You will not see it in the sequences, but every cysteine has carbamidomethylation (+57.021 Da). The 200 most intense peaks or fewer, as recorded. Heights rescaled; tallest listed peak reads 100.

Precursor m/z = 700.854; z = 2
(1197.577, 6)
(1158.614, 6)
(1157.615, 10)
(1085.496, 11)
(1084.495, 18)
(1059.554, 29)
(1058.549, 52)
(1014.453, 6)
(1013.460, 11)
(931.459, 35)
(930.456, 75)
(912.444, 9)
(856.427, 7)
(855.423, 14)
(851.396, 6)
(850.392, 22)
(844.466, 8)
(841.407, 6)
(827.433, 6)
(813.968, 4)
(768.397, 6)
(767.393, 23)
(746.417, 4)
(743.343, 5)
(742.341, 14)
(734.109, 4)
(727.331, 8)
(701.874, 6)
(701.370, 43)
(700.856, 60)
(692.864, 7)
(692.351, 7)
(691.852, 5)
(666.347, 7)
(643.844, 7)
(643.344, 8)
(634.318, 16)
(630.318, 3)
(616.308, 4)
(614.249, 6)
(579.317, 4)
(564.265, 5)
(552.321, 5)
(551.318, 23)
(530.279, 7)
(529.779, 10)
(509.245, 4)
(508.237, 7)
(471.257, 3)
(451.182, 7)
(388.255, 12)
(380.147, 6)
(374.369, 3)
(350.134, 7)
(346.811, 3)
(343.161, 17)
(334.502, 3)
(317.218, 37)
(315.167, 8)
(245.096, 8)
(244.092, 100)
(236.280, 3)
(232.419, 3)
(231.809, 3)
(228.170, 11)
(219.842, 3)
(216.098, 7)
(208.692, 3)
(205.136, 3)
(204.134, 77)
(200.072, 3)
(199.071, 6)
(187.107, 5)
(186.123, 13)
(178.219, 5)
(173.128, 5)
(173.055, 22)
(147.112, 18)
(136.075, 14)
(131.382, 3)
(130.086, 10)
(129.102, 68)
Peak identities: 244.092 is b(3) | 204.134 is y(2) | 930.456 is y(8) | 129.102 is y(1)-H2O | 700.856 is precursor(2+) | 1058.549 is y(9) | 317.218 is y(3) | 931.459 is y(8)+i | 1059.554 is y(9)+i | 767.393 is y(7) | 551.318 is y(5) | 173.055 is b(2) | 850.392 is b(8) | 147.112 is y(1) | 1084.495 is b(10) | 343.161 is b(4) | 634.318 is b(6) | 136.075 is imm Y | 186.123 is y(2)-H2O | 388.255 is y(4) | 228.170 is int. VK | 1085.496 is b(10)+i | 1013.460 is b(9) | 1157.615 is y(10) | 130.086 is y(1)-NH3 | 529.779 is y(9)(2+) | 912.444 is y(8)-H2O | 245.096 is b(3)+i | 643.344 is y(12)(2+) | 315.167 is a(4) | 692.351 is precursor-H2O(2+)+i | 451.182 is int. TDYA | 216.098 is a(3) | 666.347 is y(6) | 643.844 is y(12)(2+)+i | 508.237 is int. KYTD | 350.134 is int. DYA | 530.279 is y(9)(2+)+i | 1158.614 is y(10)+i | 768.397 is y(7)+i | 380.147 is int. YTD | 851.396 is b(8)+i | 1197.577 is b(11) | 691.852 is precursor-H2O(2+) | 187.107 is y(2)-NH3 | 552.321 is y(5)+i | 616.308 is b(6)-H2O | 509.245 is int. KYTD+i | 579.317 is y(10)(2+) | 471.257 is b(5) | 205.136 is y(2)+i
Rank 1: DGAVKYTDYALGK [confident, 99%]
Molecular formula: C63H97N15O21 | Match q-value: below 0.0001 | Neutral mass: 1399.693 Da | Residues the ladder does not order: none

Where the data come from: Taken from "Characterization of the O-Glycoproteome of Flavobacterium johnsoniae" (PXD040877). The sample derives from Flavobacterium johnsoniae UW101. The sample: strain: UW101; extract: SDS-PAGE gel bands, trypsin digest. The digest was prepared with trypsin. The measurements were made on Orbitrap Fusion Lumos.